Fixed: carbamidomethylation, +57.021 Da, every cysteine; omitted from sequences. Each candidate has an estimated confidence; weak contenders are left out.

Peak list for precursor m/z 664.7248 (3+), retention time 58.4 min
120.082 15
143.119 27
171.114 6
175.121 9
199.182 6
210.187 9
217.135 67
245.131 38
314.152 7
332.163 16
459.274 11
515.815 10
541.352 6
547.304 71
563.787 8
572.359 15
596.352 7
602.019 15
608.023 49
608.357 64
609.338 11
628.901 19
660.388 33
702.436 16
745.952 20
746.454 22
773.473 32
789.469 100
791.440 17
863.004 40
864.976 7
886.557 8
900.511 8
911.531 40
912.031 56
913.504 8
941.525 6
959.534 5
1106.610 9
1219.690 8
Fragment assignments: [(175.12, "y1+ +R"), (459.27, "y7++"), (515.82, "y8++ +L"), (572.36, "y9++ +I"), (628.90, "y10++ +L"), (702.44, "y11++ +F"), (745.95, "y12++ +S"), (789.47, "y13++ +S"), (863.00, "y14++ +F"), (911.53, "y15++ +P"), (608.02, "y15+++"), (171.11, "b2+ +GL"), (900.51, "y7-NH3+"), (143.12, "a2+"), (314.15, "internal-PFS-H2O"), (332.16, "internal-PFS"), (120.08, "imm. F"), (608.36, "y15+++ 13C"), (746.45, "y12++ 13C"), (912.03, "y15++ 13C")]
Candidate peptides:
* GLPFSSFLILPFQRITR (high, 99%)
Elemental formula: C96H150N24O22; Intensity explained: 60%; Residues the ladder does not order: G1-L2, P11-T16

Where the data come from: Sampled organism(s): Homo sapiens. The protease here was trypsin. Fragmentation mode: HCD.